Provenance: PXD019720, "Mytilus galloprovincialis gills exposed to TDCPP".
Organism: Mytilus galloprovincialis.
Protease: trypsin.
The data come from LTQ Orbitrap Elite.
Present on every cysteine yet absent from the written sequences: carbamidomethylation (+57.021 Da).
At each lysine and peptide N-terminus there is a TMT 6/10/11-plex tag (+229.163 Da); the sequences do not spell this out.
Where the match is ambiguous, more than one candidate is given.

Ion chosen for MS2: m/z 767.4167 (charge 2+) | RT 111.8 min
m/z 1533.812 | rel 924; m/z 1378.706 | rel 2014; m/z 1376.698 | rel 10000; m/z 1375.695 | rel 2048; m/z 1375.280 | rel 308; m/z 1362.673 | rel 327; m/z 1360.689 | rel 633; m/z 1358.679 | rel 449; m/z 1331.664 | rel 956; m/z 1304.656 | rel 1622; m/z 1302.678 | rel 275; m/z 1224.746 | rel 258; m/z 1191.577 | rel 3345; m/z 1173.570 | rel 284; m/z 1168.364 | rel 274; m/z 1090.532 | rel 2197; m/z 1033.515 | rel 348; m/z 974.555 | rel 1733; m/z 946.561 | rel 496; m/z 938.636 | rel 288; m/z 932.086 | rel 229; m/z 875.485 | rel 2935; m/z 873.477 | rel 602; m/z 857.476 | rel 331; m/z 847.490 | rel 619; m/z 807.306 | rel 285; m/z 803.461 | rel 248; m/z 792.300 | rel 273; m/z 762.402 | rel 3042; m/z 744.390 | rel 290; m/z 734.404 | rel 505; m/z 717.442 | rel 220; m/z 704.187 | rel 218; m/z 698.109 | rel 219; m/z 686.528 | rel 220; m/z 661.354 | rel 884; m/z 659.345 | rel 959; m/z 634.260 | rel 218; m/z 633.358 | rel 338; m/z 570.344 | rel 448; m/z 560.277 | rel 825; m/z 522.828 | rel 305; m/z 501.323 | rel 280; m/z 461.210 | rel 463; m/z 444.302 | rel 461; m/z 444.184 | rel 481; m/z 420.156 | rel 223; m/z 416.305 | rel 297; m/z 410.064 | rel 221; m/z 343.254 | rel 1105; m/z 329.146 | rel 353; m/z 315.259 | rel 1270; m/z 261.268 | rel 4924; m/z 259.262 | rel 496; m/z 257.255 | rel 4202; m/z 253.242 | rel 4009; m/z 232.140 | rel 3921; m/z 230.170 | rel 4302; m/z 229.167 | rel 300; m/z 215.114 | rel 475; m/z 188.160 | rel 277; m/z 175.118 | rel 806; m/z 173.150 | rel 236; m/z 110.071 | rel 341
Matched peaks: 175.118 [y(1) +R]; 232.140 [y(2) +G]; 461.210 [y(5) +GGD]; 560.277 [y(6) +V]; 659.345 [y(7) +V]; 873.477 [y(9) +TL]; 1033.515 [y(10) +C]; 1090.532 [y(11) +G]; 1191.577 [y(12) +T]; 343.254 [b(1) +L]; 444.302 [b(2) +T]; 501.323 [b(3) +G]; 661.354 [b(4) +C]; 762.402 [b(5) +T]; 875.485 [b(6) +L]; 974.555 [b(7) +V]; 215.114 [y(2)-NH3]; 444.184 [y(5)-NH3]; 1173.570 [y(12)-H2O]; 744.390 [b(5)-H2O]; 857.476 [b(6)-H2O]; 315.259 [a(1)]; 416.305 [a(2)]; 633.358 [a(4)]; 734.404 [a(5)]; 847.490 [a(6)]; 946.561 [a(7)]; 329.146 [VGGD internal]; 420.156 [TGCT internal]; 230.170 [cleaved tag]
Candidate: LTGCTLVVGGDGR
P(correct): 0.99
Theoretical neutral mass: 1532.8184 Da
Error: +0.3 ppm
Matched intensity: 47%
Cleavages seen: 10 of 12
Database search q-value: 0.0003
Species: Mytilus galloprovincialis